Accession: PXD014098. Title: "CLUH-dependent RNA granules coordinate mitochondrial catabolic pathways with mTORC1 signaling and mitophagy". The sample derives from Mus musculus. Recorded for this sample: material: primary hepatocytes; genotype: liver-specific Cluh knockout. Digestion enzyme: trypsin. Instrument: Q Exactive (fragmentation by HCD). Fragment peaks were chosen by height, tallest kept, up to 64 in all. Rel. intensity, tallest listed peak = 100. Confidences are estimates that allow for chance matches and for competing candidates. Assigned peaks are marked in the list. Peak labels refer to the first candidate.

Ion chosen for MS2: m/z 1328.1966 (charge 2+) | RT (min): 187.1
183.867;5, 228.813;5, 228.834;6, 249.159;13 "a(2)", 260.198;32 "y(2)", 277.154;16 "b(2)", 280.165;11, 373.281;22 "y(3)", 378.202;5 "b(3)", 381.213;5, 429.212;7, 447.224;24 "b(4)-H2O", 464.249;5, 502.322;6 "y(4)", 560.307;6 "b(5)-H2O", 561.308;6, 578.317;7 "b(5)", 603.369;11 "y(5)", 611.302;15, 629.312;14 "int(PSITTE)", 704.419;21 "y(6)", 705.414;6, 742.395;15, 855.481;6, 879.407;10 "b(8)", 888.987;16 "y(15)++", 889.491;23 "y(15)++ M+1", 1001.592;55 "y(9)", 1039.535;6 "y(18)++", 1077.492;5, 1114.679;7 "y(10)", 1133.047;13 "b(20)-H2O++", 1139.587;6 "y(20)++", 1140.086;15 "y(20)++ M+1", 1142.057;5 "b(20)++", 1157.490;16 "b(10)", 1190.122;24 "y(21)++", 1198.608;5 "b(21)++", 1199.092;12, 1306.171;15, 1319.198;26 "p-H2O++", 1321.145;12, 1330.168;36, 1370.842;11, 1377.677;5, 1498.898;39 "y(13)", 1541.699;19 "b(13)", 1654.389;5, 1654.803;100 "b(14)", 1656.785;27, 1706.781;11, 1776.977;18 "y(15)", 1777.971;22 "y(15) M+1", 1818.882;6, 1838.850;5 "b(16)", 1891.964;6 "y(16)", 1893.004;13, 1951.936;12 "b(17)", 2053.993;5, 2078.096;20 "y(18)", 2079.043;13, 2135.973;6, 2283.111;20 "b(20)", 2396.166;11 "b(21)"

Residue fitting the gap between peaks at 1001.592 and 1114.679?
Taking the difference yields 113.087, in agreement with leucine or isoleucine (L/I), residue mass 113.084.

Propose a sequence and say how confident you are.
IYTSIGEDYDERVLPSITTEILK 0.99

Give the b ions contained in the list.
b2, b3, b5, b8, b10, b13, b14, b16, b17, b20 and b21.

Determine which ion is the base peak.
Identity of m/z 1654.803: b(14) - the first 14 residues (IYTSIGEDYDERVL), charge 1+.

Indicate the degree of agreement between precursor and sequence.
Calc. m/z 1328.1918, error +3.6 ppm.

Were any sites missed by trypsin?
n = 1; after R12.